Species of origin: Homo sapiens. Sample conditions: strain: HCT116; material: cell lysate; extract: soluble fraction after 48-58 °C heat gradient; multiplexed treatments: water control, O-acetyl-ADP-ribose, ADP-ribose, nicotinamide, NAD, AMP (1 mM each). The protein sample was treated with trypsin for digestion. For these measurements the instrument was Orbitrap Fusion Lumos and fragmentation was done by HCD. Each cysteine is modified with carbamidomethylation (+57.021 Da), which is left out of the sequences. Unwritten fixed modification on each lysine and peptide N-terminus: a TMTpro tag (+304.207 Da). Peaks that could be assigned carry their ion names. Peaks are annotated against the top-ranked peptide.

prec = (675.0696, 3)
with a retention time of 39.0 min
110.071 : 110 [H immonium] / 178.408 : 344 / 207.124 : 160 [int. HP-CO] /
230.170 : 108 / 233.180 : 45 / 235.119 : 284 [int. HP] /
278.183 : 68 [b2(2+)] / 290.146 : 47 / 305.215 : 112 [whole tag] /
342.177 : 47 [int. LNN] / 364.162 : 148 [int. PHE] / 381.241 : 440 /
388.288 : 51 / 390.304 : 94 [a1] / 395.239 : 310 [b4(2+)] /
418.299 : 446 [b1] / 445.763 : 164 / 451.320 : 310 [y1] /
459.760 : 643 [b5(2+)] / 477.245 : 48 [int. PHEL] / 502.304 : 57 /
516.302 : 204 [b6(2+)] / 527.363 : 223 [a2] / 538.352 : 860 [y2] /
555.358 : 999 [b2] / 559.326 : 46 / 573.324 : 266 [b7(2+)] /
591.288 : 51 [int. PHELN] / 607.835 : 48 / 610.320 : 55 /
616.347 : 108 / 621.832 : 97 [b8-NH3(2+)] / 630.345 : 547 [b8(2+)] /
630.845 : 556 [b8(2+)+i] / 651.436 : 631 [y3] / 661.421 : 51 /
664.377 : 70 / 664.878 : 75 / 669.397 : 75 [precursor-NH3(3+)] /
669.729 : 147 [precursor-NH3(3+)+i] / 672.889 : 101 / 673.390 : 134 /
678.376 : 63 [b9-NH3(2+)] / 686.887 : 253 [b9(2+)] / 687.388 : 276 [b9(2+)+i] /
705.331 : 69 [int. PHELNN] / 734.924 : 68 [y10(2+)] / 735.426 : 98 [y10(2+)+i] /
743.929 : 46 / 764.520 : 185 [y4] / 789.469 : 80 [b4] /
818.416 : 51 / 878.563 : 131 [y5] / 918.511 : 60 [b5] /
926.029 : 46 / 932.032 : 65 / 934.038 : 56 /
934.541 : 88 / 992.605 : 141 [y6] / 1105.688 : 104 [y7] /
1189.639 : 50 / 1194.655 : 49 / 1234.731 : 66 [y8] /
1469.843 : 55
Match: LHPHELNNLLSK
ID confidence: high, 99%
Lower-ranked matches: none
Mods: only the fixed ones; Elemental formula: C79[13C]14H153N21[15N]4O24; Calculated monoisotopic mass: 2022.1871 Da; Mass error: -0.1 ppm; Matched intensity: 79%; Protein match: TATA-binding protein-associated factor 172 (BTAF1, O14981); Organism: Homo sapiens; Order taken from the database: P3-H4